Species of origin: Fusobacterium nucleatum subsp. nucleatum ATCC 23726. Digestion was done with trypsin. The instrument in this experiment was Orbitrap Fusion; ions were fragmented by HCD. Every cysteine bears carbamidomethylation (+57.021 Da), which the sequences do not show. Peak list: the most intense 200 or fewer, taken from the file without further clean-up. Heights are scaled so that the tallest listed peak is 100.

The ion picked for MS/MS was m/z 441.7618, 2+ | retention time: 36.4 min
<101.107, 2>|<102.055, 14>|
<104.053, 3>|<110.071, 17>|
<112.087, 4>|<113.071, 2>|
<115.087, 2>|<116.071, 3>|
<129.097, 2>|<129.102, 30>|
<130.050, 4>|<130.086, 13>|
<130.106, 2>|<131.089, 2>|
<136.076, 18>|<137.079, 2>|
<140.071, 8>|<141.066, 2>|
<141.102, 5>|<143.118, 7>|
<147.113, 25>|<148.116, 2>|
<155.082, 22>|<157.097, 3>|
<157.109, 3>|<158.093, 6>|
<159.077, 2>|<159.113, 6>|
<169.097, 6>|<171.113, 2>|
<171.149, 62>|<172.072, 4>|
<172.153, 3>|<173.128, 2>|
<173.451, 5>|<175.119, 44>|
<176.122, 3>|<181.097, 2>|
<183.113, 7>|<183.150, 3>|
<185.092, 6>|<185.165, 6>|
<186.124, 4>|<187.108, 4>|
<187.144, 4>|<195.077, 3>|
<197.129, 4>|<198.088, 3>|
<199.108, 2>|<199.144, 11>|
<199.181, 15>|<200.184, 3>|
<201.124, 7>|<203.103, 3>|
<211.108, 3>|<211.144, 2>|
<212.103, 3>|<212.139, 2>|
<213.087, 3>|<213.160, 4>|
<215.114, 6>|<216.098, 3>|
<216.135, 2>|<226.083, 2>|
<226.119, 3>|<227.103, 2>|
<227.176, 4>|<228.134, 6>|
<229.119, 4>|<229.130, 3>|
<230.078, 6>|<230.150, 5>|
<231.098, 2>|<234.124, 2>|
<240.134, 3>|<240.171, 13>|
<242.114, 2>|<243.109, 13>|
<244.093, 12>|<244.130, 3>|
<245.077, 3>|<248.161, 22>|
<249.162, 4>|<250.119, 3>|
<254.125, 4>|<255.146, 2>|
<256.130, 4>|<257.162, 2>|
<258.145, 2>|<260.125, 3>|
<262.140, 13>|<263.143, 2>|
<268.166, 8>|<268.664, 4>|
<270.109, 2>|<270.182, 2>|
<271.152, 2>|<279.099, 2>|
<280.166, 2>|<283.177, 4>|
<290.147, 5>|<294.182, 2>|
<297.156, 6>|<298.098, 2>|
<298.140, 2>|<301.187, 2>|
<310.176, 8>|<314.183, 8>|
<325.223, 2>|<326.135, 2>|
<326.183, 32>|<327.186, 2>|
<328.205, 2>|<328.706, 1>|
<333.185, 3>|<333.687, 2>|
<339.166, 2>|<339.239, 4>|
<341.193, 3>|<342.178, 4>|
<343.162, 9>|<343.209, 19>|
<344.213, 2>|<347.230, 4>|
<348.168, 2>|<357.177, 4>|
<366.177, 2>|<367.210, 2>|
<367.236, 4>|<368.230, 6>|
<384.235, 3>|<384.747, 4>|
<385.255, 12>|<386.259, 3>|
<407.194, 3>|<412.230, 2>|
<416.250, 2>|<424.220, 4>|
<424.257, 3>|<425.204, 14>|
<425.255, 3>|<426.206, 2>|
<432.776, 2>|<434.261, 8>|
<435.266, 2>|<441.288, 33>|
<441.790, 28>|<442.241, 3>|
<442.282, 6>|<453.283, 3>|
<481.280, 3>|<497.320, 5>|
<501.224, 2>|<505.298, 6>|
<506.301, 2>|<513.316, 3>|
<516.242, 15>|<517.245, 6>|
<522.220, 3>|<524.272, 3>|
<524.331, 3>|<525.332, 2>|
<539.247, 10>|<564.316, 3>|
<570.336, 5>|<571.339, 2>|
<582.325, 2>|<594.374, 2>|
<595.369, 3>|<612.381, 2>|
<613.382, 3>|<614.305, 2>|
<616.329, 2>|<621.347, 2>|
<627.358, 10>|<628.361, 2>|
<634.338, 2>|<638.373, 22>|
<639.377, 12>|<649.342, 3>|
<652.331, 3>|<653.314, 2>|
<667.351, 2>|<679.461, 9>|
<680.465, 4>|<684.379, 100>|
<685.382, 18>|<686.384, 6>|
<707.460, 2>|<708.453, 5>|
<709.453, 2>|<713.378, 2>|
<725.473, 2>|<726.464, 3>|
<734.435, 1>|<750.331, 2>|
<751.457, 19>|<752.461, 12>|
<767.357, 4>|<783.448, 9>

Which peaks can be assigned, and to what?
175.119: y1
343.209: y3
513.316: y5
257.162: y5^2
570.336: y6
627.358: y7
314.183: y7^2
684.379: y8
783.448: y9
199.144: b2
157.109: y1-18
158.093: y1-17
229.130: y2-17
326.183: y3-17
425.255: y4-17
667.351: y8-17
171.149: a2
172.072: int(GGG)
243.109: int(GGGA)
268.166: int(AVP)
112.087: immonium R-17
172.153: a2 13C
176.122: y1 13C
327.186: y3-17 13C
344.213: y3 13C
571.339: y6 13C
628.361: y7 13C
685.382: y8 13C
686.384: y8 13C2

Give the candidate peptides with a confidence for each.
VVGGGAVPAR (prob. 99%)
Probable second peptide in the scan: INEVYDK, 2+, precursor 440.72. Ions: y1 147.113, b2 228.134, y2 262.140, b3 357.177, y3 425.204, y4 524.272, y5 653.314, y6 767.357